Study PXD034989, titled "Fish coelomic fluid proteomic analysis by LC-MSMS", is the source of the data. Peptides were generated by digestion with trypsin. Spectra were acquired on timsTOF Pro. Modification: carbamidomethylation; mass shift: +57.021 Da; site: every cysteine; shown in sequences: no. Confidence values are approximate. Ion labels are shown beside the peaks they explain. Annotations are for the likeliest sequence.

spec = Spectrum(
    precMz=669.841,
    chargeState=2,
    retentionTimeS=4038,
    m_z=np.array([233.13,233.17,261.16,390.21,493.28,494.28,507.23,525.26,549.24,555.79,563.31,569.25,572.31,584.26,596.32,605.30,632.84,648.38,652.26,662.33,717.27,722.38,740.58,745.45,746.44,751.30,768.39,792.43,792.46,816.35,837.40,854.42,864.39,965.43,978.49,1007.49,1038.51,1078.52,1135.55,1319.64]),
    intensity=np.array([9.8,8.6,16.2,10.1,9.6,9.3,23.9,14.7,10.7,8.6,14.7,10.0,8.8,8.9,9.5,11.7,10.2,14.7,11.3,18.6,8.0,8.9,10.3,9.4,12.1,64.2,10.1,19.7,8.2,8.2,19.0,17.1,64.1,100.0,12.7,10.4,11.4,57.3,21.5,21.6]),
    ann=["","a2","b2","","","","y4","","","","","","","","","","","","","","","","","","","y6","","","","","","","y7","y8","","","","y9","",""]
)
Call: LFITLEDSNMR
P(correct): 0.99
Modifications: none
Formula: C58H95N15O19S
Calculated mass: 1337.6649 Da
Share of listed intensity explained: 46%
Bond coverage: 5 of 10
Order not shown by the fragments: L1-F2, E6-D7, S8-R11